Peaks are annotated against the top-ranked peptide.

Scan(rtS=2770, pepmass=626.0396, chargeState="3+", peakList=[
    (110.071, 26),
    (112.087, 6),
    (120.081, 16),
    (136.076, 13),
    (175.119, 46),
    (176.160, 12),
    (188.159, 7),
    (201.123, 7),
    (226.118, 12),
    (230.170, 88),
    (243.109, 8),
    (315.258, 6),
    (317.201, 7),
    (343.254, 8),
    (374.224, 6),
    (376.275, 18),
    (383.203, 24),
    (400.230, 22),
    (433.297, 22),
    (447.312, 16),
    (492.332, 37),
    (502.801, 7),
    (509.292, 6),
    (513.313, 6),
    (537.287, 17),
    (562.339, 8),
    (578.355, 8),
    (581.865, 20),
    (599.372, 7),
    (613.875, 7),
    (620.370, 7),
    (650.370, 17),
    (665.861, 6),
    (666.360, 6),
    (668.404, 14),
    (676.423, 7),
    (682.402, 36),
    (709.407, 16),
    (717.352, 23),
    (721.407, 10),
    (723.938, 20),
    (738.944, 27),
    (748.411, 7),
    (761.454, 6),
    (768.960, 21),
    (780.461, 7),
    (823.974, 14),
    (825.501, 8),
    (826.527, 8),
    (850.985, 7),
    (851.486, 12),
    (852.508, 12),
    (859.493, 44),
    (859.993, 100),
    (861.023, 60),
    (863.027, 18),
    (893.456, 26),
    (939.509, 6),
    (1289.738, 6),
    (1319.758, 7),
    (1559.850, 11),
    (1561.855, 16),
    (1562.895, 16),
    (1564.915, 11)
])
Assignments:
- 175.119: y1 +R
- 400.230: y3 +PQ
- 513.313: y4 +L
- 492.332: y6^2 +K[+229.1629]L
- 578.355: y8^2 +GD
- 613.875: y9^2 +A
- 780.461: y12^2 +GYL
- 317.201: b1 +[+229.1629]-S
- 374.224: b2 +G
- 537.287: b3 +Y
- 650.370: b4 +L
- 721.407: b5 +A
- 893.456: b7 +GD
- 682.402: b9^2 +K[+229.1629]L
- 738.944: b10^2 +L
- 383.203: y3-NH3
- 509.292: a3
- 620.370: p-NH3^3
- 112.087: immonium R-NH3
- 136.076: immonium Y
- 230.170: whole tag
Candidate: [+229.1629]-SGYLAGDK[+229.1629]LLPQR (99%)
Elemental formula: C79[13C]8H144N20[15N]2O23
Calculated monoisotopic mass: 1875.0984 Da
Intensity explained: 38%
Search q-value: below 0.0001
Organism: Mus musculus

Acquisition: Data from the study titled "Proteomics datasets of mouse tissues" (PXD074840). The analysed material came from Mus musculus. Recorded for this sample: strain: C57BL/6N; sex: male and female mixed in TMT set. The proteins were cleaved with trypsin. The fragmentation method was HCD, and the measurements were made on Orbitrap Exploris 240.